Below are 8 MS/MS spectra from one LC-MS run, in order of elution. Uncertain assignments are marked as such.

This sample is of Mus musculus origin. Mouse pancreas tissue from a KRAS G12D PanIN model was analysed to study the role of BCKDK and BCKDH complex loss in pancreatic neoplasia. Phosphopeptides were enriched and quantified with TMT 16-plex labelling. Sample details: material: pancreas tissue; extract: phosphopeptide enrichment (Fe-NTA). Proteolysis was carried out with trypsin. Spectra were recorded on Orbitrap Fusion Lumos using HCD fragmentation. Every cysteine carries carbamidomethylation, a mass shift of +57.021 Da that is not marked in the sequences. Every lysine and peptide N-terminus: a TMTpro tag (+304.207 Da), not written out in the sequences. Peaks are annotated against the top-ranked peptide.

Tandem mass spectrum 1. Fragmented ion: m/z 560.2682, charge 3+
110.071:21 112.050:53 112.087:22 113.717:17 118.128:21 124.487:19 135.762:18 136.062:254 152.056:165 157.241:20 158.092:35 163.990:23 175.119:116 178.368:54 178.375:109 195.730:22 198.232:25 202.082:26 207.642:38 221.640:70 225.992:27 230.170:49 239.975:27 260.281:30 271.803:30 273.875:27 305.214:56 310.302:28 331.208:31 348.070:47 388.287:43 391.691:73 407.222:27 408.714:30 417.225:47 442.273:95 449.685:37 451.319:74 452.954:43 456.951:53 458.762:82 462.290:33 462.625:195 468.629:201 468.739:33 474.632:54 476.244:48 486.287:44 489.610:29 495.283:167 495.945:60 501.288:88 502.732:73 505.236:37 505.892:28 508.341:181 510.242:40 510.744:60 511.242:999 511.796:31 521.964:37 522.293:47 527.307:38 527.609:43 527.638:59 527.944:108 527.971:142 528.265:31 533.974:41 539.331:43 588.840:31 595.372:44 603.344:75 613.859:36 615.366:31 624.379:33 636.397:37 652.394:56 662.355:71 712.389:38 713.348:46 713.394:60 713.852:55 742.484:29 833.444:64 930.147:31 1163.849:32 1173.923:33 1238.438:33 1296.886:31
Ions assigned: imm. H 110.071; b1++ 221.640; cleaved tag 305.214; b1+ 442.273; b5++ 449.685; y1+ 451.319; y2+ 508.341; parent-H3PO4+++ 527.609; y3+ 595.372; y4+ 652.394
Possible sequences:
1. HSS(+79.97)SDEGSGK (prob. 0.30)
2. HSSS(+79.97)DEGSGK (prob. 0.30)
3. HS(+79.97)SSDEGSGK (prob. 0.25)
Same sequence; the site is what is uncertain.

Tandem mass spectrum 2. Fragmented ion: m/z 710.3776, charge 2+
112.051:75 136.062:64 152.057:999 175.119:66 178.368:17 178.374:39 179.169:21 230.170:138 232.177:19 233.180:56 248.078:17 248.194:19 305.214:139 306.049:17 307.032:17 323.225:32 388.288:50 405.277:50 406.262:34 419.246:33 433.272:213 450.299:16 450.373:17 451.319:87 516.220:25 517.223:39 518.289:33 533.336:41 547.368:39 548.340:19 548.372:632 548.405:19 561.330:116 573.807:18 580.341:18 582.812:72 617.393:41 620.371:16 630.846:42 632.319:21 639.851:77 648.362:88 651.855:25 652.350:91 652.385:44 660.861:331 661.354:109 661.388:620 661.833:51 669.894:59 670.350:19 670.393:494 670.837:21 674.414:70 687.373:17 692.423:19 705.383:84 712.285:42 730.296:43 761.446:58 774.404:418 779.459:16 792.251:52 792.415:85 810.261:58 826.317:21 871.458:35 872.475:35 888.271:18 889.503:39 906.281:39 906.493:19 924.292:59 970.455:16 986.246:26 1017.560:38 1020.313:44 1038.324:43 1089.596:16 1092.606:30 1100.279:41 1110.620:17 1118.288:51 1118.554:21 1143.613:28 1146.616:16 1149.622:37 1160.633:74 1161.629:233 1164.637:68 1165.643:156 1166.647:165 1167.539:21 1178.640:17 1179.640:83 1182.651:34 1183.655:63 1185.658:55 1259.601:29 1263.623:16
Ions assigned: cleaved tag 305.214; a1+ 405.277; b1+ 433.272; y1+ 451.319; a2+ 533.336; y2+ 548.372; b2+ 561.330; y3-H3PO4+ 617.393; a3+ 620.371; b3+ 648.362; parent-H3PO4++ 661.388; y4-H3PO4+ 674.414; b4-H2O+ 687.373; b4+ 705.383; y5-H3PO4+ 761.446; b5-H3PO4+ 774.404; b6-H3PO4+ 871.458; y6-H3PO4+ 889.503; y6-NH3+ 970.455
Possible sequences:
1. QQSGS(+79.97)PK (prob. 0.99)
Mods: phosphorylation on S5; Elemental formula: C45[13C]14H101N12[15N]4O21P; Monoisotopic mass: 1418.7416 Da; Matched intensity: 34%; Bond coverage: 6 of 6

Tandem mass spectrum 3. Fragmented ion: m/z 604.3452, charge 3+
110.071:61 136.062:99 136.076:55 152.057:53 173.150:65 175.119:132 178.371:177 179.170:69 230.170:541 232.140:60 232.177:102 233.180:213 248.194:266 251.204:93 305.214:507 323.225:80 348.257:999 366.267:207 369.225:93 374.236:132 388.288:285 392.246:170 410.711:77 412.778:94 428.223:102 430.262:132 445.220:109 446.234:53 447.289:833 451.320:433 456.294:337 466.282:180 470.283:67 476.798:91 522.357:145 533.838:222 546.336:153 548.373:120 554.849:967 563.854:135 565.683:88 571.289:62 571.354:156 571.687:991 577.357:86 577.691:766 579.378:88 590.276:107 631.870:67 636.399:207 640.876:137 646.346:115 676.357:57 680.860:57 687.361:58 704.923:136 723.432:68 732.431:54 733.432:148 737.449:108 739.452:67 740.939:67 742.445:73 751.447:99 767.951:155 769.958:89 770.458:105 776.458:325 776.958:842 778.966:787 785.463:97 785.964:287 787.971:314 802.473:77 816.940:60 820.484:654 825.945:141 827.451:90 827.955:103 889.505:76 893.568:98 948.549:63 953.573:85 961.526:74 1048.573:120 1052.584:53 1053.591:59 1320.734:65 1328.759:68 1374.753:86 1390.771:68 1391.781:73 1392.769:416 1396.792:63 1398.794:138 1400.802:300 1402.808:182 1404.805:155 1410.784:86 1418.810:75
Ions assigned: cleaved tag 305.214; b1+ 392.246; b2++ 412.778; b3-H3PO4++ 447.289; y1+ 451.320; parent-H3PO4+++ 571.687; y2+ 579.378; b7-H3PO4++ 631.870; y3+ 636.399; b7++ 680.860; y4+ 723.432; y5-H2O+ 802.473; y5+ 820.484; y6-H3PO4+ 889.505; b3-H3PO4+ 893.568
Possible sequences:
1. SKS(+79.97)PSGQK (prob. 0.99)
Mods: phosphorylation on S3; Elemental formula: C57[13C]21H135N14[15N]6O25P; Monoisotopic mass: 1810.0172 Da; Matched intensity: 23%; Bond coverage: 7 of 7

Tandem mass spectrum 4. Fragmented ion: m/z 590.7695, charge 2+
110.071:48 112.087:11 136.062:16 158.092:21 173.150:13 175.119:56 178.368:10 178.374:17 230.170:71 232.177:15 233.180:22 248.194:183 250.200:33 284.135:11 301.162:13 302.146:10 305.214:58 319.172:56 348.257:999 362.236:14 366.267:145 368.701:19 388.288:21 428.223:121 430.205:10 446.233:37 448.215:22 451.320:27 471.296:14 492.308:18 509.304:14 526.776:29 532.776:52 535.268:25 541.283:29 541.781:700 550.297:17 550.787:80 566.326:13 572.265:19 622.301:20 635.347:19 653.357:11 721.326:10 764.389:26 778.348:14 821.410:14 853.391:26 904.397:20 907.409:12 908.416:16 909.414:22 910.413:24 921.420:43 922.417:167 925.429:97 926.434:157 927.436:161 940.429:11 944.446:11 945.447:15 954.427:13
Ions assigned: imm. R-NH3 112.087; y1-NH3+ 158.092; y1+ 175.119; y3-H2O+ 301.162; y3-NH3+ 302.146; cleaved tag 305.214; y3+ 319.172; b1+ 362.236; y4-H2O+ 430.205; y4+ 448.215; b2+ 509.304; parent-H3PO4++ 541.781; b3+ 566.326; b4-H3PO4+ 635.347; y7-H3PO4+ 721.326; b5-H3PO4+ 764.389; b6-H3PO4+ 821.410
Possible sequences:
1. GFGS(+79.97)EGSR (prob. 0.99)
Mods: phosphorylation on S4; Elemental formula: C40[13C]7H75N12[15N]2O19P; Monoisotopic mass: 1179.5246 Da; Matched intensity: 27%; Bond coverage: 6 of 7

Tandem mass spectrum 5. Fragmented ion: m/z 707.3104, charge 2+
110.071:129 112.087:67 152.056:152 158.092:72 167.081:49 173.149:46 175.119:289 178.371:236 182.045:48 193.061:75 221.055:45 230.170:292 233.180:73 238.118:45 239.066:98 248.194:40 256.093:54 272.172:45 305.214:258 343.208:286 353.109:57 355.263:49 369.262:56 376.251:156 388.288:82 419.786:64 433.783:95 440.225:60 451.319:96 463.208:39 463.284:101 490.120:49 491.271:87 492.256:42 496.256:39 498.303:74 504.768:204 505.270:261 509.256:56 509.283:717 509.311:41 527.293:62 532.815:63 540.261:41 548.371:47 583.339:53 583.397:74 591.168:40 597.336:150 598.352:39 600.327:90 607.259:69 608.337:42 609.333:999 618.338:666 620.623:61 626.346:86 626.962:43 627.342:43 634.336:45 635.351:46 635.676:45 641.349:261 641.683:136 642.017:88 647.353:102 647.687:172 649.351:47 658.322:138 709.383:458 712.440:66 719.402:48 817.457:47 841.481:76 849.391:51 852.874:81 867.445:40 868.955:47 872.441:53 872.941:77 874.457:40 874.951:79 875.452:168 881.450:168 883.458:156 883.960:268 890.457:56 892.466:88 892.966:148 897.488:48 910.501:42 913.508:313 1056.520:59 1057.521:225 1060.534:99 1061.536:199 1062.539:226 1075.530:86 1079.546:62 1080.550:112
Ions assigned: imm. R-NH3 112.087; y1-NH3+ 158.092; y1+ 175.119; cleaved tag 305.214; y3+ 343.208; b1+ 376.251; b2+ 463.284; y5-H3PO4+ 509.283; a3+ 598.352; y5+ 607.259; b3-H2O+ 608.337; b3+ 626.346; parent-H3PO4++ 658.322; b4-H3PO4+ 709.383
Possible sequences:
1. ASYT(+79.97)PS(+79.97)PAR (prob. 0.99)
Mods: phosphorylation on T4 and phosphorylation on S6; Elemental formula: C49[13C]7H91N13[15N]2O23P2; Monoisotopic mass: 1412.6063 Da; Matched intensity: 23%; Bond coverage: 6 of 8

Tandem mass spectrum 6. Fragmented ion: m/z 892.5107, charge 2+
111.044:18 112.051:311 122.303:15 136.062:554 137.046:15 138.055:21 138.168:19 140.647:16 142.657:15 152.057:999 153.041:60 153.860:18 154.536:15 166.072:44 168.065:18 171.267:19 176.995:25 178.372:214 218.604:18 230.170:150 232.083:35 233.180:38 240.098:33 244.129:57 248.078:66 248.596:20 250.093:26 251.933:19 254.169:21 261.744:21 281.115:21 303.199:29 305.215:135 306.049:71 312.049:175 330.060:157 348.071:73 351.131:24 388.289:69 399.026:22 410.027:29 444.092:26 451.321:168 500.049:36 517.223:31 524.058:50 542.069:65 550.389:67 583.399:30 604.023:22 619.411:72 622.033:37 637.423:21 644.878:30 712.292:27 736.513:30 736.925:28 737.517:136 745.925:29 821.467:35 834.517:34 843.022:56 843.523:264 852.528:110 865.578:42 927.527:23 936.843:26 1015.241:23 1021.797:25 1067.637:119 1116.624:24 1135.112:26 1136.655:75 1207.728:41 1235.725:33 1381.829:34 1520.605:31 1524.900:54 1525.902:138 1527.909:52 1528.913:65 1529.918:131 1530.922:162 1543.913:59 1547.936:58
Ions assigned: cleaved tag 305.215; y1+ 451.321; y2+ 550.389; y3-H3PO4+ 619.411; b1+ 737.517; y5-H3PO4+ 821.467; parent-H3PO4++ 843.523; b2+ 865.578; b4+ 1067.637; b5-H3PO4+ 1136.655; b6-H3PO4+ 1235.725
Possible sequences:
1. KQSDS(+79.97)VK (prob. 0.85)
2. KQS(+79.97)DSVK (prob. 0.10)
Same sequence; the site is what is uncertain.
Mods: phosphorylation on S5; Elemental formula: C56[13C]21H134N13[15N]6O25P; Monoisotopic mass: 1783.0063 Da; Matched intensity: 18%; Bond coverage: 5 of 6

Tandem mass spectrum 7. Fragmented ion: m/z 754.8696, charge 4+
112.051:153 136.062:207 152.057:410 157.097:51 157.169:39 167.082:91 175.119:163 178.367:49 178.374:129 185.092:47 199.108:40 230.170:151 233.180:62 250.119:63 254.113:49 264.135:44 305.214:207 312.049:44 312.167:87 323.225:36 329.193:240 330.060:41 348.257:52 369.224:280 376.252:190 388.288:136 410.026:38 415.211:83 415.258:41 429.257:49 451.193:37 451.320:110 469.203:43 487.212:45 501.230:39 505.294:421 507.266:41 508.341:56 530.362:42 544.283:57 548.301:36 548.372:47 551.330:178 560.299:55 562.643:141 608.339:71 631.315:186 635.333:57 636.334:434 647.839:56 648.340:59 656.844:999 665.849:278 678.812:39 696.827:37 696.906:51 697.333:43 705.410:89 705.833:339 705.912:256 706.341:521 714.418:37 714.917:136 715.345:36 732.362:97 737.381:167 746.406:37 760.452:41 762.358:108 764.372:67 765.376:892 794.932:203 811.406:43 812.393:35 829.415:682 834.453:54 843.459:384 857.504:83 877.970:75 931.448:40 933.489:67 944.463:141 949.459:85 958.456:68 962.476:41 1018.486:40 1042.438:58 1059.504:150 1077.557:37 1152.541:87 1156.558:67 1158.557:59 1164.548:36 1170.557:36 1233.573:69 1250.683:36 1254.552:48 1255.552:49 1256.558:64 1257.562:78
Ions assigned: internal PS-CO 157.097; internal PS-H2O 167.082; y1+ 175.119; internal PS 185.092; internal PT 199.108; y5-NH3++ 264.135; cleaved tag 305.214; y3-NH3+ 312.167; y3+ 329.193; a1+ 348.257; b1+ 376.252; y8++ 415.211; internal PTSSQ 501.230; b2+ 505.294; internal PK 530.362; y5+ 544.283; y13+++ 562.643; a3+ 608.339; y6+ 631.315; b3+ 636.334; y7+ 732.362; a4+ 737.381; y11++ 746.406; internal PKTE 760.452; b4+ 765.376; y12++ 794.932; y8-H2O+ 811.406; y8-NH3+ 812.393; y8+ 829.415; y13-H2O++ 834.453; y13++ 843.459; internal PPKTE 857.504; y14-H3PO4++ 877.970; b6-H2O+ 931.448; b6+ 949.459; y9+ 958.456; b7-H2O+ 1018.486; y10+ 1059.504; y18-H3PO4++ 1077.557; b8+ 1164.548; b9-H3PO4+ 1233.573
Possible sequences:
1. AEMEPSSQS(+79.97)PPKTEPTSSQPGR (prob. 0.98)
Mods: phosphorylation on S9; Elemental formula: C111[13C]14H205N30[15N]4O47PS; Monoisotopic mass: 3015.4506 Da; Matched intensity: 47%; Bond coverage: 17 of 21

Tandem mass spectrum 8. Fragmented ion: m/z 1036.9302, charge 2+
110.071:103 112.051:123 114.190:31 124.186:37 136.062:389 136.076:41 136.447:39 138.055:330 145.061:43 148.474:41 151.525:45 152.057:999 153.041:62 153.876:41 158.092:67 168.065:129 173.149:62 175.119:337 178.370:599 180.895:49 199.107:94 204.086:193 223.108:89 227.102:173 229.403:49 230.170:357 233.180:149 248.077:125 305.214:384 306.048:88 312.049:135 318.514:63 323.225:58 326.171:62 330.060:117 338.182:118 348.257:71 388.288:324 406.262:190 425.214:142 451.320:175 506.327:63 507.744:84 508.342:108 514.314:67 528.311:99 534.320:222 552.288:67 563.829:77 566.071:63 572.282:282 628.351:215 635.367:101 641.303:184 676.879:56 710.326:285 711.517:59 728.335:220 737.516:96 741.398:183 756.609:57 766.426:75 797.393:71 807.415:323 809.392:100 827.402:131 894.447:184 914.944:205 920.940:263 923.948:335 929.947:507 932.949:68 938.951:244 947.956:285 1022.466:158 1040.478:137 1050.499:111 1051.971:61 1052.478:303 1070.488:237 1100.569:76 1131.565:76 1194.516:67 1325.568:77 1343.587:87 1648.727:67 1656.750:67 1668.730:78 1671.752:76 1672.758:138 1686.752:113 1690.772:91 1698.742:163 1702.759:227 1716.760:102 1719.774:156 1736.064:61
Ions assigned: imm. Y 136.076; y1-NH3+ 158.092; y1+ 175.119; cleaved tag 305.214; y2+ 338.182; b1+ 406.262; y3+ 425.214; a2+ 506.327; b2+ 534.320; y4+ 572.282; b3+ 635.367; y5-H3PO4+ 641.303; y6-H3PO4+ 728.335; b5+ 807.415; y7-H3PO4+ 827.402; b6+ 894.447; b8-H3PO4+ 1050.499
Possible sequences:
1. TQTGDSSS(+79.97)VSS(+79.97)FSYR (prob. 0.55)
2. TQTGDSS(+79.97)SVSS(+79.97)FSYR (prob. 0.35)
Same sequence; the site is what is uncertain.